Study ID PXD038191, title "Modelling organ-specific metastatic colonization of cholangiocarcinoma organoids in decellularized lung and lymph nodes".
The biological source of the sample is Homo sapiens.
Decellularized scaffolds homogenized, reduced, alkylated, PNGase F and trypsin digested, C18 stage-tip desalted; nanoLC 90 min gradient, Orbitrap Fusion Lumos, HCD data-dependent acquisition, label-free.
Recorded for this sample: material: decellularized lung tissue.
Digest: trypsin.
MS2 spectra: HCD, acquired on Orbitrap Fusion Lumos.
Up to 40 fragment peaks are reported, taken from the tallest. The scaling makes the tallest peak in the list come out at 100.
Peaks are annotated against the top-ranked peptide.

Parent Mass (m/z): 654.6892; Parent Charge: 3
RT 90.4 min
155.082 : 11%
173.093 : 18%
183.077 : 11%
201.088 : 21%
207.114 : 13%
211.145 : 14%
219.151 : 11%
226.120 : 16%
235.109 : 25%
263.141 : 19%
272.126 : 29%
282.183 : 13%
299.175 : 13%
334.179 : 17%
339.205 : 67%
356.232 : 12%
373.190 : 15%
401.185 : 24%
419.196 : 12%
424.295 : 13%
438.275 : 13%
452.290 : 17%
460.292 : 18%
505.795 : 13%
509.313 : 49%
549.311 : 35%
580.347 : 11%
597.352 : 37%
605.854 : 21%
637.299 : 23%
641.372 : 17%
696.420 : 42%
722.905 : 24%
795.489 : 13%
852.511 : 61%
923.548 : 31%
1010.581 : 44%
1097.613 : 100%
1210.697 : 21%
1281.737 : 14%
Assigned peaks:
y4: 460.292
y5: 597.352
y6: 696.420
y7: 795.489
y8: 852.511
y9: 923.548
y10: 1010.581
y10++: 505.795
y11: 1097.613
y11++: 549.311
y12: 1210.697
y12++: 605.854
y13: 1281.737
y13++: 641.372
y14++: 722.905
b2: 201.088
b3: 272.126
b4: 419.196
b2-H2O: 183.077
b4-H2O: 401.185
a2: 173.093
YA-CO internal: 207.114
YA internal: 235.109
VY internal: 263.141
VYA internal: 334.179
Best candidate: EAAFVYAISSAGVVHAITR, 0.99
Formula: C89H140N24O26; Precursor mass error: +4.4 ppm; Intensity explained: 70%; Backbone bonds with an ion: 14 of 18; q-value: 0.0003; From protein: Protein Wnt-2b (WNT2B, Q93097); Protein's organism: Homo sapiens; Observed mass: 1961.046 Da